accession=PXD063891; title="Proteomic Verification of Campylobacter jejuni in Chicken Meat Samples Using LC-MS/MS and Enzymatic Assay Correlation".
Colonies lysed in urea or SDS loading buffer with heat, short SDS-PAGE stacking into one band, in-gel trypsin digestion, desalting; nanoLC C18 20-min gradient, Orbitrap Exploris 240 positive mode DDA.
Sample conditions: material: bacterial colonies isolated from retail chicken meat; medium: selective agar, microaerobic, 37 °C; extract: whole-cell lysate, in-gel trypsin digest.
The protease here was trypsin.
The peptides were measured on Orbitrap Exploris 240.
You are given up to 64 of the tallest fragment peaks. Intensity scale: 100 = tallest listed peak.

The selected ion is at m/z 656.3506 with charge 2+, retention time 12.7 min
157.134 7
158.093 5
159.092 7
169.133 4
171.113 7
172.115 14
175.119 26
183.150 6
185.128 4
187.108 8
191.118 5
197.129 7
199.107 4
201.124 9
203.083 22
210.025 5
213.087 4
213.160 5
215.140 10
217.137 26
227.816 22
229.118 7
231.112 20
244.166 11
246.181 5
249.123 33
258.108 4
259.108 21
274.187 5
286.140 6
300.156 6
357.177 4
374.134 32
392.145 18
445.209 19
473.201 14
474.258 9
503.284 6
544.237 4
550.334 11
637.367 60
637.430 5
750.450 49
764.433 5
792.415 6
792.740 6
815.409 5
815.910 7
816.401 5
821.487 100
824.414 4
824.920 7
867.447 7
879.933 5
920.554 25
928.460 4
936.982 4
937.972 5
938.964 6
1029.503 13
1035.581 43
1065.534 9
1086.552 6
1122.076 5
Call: EFDVAISYLVR - 0.99
Chemical formula: C61H94N14O18; Theoretical neutral mass: 1310.6871 Da; Share of listed intensity explained: 58%; Bonds covered: 8 of 10; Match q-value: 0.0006; Measured neutral mass: 1310.687 Da; Residues the ladder does not order: E1-F2, Y8-L9
Fragment matches: 157.134 (AI-CO internal) | 158.093 (y1-NH3+) | 171.113 (VA internal) | 175.119 (y1+) | 185.128 (AI internal) | 201.124 (IS internal) | 213.160 (LV internal) | 249.123 (a2+) | 259.108 (b2-H2O+) | 274.187 (y2+) | 286.140 (DVA internal) | 374.134 (b3-H2O+) | 392.145 (b3+) | 473.201 (b4-H2O+) | 544.237 (b5-H2O+) | 550.334 (y4+) | 637.367 (y5+) | 750.450 (y6+) | 821.487 (y7+) | 920.554 (y8+) | 1035.581 (y9+)